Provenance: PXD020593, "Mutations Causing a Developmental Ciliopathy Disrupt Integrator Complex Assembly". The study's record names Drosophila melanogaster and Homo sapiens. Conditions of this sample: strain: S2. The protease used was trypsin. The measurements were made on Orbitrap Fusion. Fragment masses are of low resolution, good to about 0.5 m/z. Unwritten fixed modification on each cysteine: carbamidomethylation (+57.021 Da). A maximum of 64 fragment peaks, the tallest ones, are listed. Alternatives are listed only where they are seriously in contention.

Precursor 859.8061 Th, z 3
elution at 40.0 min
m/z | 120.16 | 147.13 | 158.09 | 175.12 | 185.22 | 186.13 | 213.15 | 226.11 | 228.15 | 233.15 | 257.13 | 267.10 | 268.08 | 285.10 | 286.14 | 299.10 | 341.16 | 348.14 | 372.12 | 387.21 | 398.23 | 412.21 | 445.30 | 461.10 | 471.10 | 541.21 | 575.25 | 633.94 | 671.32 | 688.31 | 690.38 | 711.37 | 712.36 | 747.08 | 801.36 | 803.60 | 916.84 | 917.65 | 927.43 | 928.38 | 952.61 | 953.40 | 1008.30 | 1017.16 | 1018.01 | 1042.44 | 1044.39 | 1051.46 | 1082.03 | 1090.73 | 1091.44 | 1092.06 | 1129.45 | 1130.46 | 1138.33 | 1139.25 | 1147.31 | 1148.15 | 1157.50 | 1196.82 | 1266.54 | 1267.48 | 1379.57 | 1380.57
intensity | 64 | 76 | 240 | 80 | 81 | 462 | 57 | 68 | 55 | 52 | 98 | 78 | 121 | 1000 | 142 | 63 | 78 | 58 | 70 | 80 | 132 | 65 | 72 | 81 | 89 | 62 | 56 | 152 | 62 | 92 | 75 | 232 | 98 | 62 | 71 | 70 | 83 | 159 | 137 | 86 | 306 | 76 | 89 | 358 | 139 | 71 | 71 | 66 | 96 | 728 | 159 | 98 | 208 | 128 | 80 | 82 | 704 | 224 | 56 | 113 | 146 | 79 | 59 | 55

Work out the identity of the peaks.
120.16 (imm(F)) | 158.09 (a2 or y1-NH3) | 175.12 (y1) | 186.13 (b2) | 257.13 (a3 or y2-NH3) | 267.10 (b3-H2O) | 268.08 (b3-NH3) | 285.10 (b3) | 387.21 (y3) | 398.23 (b4) | 633.94 (y11^2) | 690.38 (y12^2) | 711.37 (y6) | 712.36 (y6 13C) | 747.08 (y13^2) | 803.60 (y14^2) | 916.84 (y16^2) | 927.43 (y8) | 928.38 (y8 13C) | 952.61 (y17^2) | 1017.16 (y18^2) | 1042.44 (y9) | 1082.03 (y19-NH3^2 or y19-H2O^2) | 1090.73 (y19^2) | 1129.45 (y10) | 1130.46 (y10 13C) | 1147.31 (y20^2) | 1196.82 (y21^2) | 1266.54 (y11) | 1267.48 (y11 13C) | 1379.57 (y12) | 1380.57 (y12 13C)

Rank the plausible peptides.
NAVLFEAINLIIHSDSEPNLLVR (99%)